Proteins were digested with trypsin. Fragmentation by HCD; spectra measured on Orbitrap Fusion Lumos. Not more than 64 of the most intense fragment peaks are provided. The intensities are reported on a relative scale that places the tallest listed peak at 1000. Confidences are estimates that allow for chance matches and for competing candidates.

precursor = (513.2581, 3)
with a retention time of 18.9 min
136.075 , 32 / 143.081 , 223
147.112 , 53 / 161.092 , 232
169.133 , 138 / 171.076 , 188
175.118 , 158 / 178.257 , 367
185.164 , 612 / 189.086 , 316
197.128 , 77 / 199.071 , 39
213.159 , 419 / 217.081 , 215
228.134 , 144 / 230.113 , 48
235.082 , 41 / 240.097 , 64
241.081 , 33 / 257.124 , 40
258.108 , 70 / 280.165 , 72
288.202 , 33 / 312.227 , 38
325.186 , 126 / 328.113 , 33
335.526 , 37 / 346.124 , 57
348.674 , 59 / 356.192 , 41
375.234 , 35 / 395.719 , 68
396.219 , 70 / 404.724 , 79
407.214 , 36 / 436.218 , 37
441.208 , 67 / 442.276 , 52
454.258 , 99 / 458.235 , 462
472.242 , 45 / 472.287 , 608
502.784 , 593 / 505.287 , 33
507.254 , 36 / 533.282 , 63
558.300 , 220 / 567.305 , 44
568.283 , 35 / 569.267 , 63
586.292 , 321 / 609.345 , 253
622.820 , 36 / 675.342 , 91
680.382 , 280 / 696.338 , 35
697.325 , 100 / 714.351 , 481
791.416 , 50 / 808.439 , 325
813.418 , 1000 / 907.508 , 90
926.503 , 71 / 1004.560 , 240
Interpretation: STSEEPVQAHPSIR
Match confidence: 99%
Modifications: none
Mass error: -0.5 ppm
Explained intensity: 50%
Order not fixed by the main ion series: S1-T2, S3-E4
Marked peaks: a2 161.092, internal PV-28 169.133, b2-18 171.076, y1 175.118, b2 189.086, internal PV 197.128, internal SE-18 199.071, internal SE 217.081, y4-17^2 228.134, b3-18 258.108, y2 288.202, internal PVQ 325.186, internal SEE-18 328.113, internal SEE 346.124, y3 375.234, y7-18^2 395.719, y7-18^2 iso1 396.219, y7^2 404.724, y8^2 454.258, y4 472.287, y9^2 502.784, p-18^3 507.254, internal PVQAH 533.282, y10-18^2 558.300, y10^2 567.305, y5 609.345, y11-18^2 622.820, y12^2 675.342, y6 680.382, y7-17 791.416, y7 808.439, y8 907.508, y9 1004.560
Looks chimeric with: VIVQQPGER, charge 2, m/z 513.29; its peaks: b2 213.159, b3 312.227, y4 458.235, y5 586.292, y6 714.351, y7 813.418, y8 926.503